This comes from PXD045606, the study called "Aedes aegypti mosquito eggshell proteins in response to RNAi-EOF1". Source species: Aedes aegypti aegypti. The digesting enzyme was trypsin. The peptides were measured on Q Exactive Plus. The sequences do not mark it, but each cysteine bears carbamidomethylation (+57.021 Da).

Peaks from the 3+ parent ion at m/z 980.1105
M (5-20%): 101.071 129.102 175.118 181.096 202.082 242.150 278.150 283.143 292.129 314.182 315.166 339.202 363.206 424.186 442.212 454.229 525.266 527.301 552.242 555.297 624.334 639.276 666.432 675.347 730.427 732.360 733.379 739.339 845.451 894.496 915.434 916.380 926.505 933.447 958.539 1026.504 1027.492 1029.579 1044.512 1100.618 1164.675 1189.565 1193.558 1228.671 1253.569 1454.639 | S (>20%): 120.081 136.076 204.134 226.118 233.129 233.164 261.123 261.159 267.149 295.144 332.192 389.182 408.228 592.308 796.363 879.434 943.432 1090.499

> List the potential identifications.
FLFFFSGSPYYQSNYFFGM[Oxidation]PYQGK
Estimated probability: 0.99

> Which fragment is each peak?
204.134 y2, 332.192 y3, 592.308 y5, 739.339 y6, 796.363 y7, 943.432 y8, 1090.499 y9, 1253.569 y10, 1454.639 y12, 261.159 b2, 408.228 b3, 555.297 b4, 933.447 b8, 1193.558 b10, 129.102 y1-H2O, 314.182 y3-H2O, 315.166 y3-NH3, 675.347 y6-CH4SO, 879.434 y8-CH4SO, 1026.504 y9-CH4SO, 1189.565 y10-CH4SO, 915.434 b8-H2O, 233.164 a2, 527.301 a4, 202.082 internal-SN, 233.129 internal-PY-CO, 261.123 internal-PY, 267.149 internal-FF-CO, 292.129 internal-YQ, 295.144 internal-FF, 389.182 internal-PYQ, 424.186 internal-PYY, 442.212 internal-FFF, 552.242 internal-PYYQ, 639.276 internal-PYYQS, 101.071 Imm-Q, 120.081 Imm-F, 136.076 Imm-Y

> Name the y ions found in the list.
y2, y3, y5, y6, y7, y8, y9, y10 and y12.

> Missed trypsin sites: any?
None.